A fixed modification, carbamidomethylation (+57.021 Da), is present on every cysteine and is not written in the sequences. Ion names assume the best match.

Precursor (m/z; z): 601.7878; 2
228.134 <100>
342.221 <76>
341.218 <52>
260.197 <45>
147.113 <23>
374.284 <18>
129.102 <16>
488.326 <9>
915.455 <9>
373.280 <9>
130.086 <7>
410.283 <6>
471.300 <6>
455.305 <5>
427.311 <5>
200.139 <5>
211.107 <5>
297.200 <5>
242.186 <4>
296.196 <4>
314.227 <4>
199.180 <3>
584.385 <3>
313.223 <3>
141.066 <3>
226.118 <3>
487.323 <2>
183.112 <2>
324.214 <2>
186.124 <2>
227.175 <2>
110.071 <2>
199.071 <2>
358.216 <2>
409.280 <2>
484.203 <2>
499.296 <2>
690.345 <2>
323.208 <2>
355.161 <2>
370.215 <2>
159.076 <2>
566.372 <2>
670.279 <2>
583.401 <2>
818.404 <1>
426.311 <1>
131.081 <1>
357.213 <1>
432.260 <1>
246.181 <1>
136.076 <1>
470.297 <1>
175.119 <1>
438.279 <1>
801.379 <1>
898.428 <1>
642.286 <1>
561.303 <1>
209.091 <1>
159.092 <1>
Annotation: 147.113 [y1] | 246.181 [y2] | 432.260 [y3] | 561.303 [y4] | 690.345 [y5] | 818.404 [y6] | 915.455 [y7] | 159.076 [b2] | 129.102 [y1-H2O] | 130.086 [y1-NH3] | 801.379 [y6-NH3] | 898.428 [y7-NH3] | 141.066 [b2-H2O] | 131.081 [a2] | 159.092 [imm. W]
Call: ASEPQEEWVK (probable, 90%)
Chemical formula: C53H79N13O19 | Matched intensity: 15% | Cleavages seen: 8 of 9

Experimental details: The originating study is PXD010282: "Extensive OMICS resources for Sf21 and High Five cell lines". Species listed for the study: Spodoptera frugiperda and Trichoplusia ni. Proteins were proteolysed with trypsin. Charge deconvolution was applied to those fragments whose charge was readable.